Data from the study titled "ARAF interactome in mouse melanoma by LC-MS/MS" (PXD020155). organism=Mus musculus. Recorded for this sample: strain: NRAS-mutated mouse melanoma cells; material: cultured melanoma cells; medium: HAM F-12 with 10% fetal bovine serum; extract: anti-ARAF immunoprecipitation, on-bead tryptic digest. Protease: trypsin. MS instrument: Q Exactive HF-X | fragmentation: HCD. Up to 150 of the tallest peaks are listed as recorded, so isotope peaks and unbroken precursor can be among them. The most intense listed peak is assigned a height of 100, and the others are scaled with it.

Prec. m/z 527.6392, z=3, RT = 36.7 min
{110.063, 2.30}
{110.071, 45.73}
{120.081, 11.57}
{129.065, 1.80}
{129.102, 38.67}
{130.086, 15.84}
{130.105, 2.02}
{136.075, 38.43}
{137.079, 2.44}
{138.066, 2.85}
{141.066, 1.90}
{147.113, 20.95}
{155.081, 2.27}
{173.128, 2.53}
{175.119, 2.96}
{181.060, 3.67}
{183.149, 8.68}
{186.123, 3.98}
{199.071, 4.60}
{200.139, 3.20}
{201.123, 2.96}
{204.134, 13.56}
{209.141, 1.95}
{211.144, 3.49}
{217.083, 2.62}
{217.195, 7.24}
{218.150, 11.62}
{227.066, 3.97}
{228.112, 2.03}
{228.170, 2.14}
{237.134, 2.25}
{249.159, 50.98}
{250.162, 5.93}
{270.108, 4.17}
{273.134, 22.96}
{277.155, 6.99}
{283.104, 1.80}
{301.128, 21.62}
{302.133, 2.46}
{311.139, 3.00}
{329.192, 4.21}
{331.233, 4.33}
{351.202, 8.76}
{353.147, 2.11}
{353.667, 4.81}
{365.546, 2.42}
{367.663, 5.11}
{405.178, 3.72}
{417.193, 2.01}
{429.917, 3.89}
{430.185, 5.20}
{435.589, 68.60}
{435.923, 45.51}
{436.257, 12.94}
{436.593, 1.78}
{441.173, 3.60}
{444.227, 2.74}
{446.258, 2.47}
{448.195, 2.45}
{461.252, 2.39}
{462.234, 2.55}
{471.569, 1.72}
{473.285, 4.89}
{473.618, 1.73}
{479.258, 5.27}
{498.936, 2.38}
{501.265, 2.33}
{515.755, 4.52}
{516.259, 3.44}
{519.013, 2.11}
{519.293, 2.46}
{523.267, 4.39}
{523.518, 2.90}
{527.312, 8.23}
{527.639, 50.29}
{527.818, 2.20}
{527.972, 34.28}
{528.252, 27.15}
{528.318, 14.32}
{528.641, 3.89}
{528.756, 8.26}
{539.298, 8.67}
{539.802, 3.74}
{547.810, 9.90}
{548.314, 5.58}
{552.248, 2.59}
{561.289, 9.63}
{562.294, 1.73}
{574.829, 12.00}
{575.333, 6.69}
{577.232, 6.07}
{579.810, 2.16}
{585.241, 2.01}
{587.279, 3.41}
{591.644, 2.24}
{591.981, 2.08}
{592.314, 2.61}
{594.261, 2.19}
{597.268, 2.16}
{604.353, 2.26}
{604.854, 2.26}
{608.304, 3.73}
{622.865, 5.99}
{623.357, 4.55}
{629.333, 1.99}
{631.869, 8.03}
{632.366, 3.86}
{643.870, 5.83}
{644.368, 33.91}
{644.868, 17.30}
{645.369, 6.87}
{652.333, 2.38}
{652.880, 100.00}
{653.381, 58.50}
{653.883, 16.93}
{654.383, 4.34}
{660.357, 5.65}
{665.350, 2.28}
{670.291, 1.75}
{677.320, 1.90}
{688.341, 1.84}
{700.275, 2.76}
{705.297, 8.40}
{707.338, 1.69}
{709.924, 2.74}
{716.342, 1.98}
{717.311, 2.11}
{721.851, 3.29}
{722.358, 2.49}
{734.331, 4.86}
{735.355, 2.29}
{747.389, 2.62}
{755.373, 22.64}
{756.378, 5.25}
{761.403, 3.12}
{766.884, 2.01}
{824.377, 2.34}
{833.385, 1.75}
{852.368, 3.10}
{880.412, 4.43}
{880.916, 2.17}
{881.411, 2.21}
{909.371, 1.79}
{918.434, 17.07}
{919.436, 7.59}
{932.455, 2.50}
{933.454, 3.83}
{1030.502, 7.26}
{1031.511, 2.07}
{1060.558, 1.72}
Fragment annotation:
652.880: y11 2+
435.589: y11 3+
653.381: y11 2+ iso1
249.159: a2
527.639: precursor 3+
435.923: y11 3+ iso1
136.075: imm Y
527.972: precursor 3+ iso1
644.368: y11-NH3 2+
644.868: y11-NH3 2+ iso1
653.883: y11 2+ iso2
436.257: int PLPQ
547.810: y9 2+
539.298: y9-NH3 2+
277.155: b2
645.369: y11-NH3 2+ iso2
250.162: a2 iso1
643.870: y11-H2O 2+
548.314: y9 2+ iso1
473.285: y12 3+
654.383: y11 2+ iso3
329.192: y3
539.802: y9-NH3 2+ iso1
175.119: y1
137.079: imm Y iso1
604.854: y10 2+ iso1
604.353: y10 2+
473.618: y12 3+ iso1
Proposed peptides:
1. YIPLPQRVREGPR | 90%
Mods: none
Molecular formula: C71H117N23O18
Share of listed intensity explained: 48%
Bonds covered: 6 of 12
Protein: Ataxin-2-like protein (Atxn2l, Q7TQH0)
Position in protein: 347-359
Neutral mass: 1579.896 Da